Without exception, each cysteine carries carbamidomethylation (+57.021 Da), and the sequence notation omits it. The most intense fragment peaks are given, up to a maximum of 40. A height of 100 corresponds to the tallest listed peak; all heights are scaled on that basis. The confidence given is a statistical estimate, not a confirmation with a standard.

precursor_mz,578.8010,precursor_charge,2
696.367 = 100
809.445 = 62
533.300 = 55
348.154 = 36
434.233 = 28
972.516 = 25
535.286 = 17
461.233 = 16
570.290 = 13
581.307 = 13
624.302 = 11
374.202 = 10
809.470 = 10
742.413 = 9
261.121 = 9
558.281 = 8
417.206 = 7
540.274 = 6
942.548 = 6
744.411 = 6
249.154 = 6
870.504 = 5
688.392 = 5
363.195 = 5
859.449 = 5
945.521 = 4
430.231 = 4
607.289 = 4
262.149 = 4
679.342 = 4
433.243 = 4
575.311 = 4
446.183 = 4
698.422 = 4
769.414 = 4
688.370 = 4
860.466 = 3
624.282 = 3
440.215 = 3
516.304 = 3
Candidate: SPYLYVATSR, 0.99
Modifications: none
Precursor mass error: -4.3 ppm
Explained intensity: 75%
Backbone bonds with an ion: 8 of 9
Protein: Autotransporter protein (CCNA_00290, A0A0H3C5K7)
Protein positions: 699-708
Taxon: Caulobacter vibrioides
Stretches of unproven order: S9-R10
Annotated peaks:
- int(PY), 261.121
- y2, 262.149
- b3, 348.154
- y3, 363.195
- y4-NH3, 417.206
- a4, 433.243
- y4, 434.233
- int(YLY), 440.215
- b4, 461.233
- y5, 533.300
- y9 2+, 535.286
- prec-NH3 2+, 570.290
- b5, 624.302
- y6-NH3, 679.342
- y6, 696.367
- y7, 809.445
- y8, 972.516

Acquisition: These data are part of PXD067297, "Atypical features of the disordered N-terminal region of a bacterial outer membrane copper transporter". The material is from Caulobacter vibrioides NA1000. The sample: strain: NA1000; medium: PYE. The digestion used trypsin. Acquisition was done on timsTOF Pro.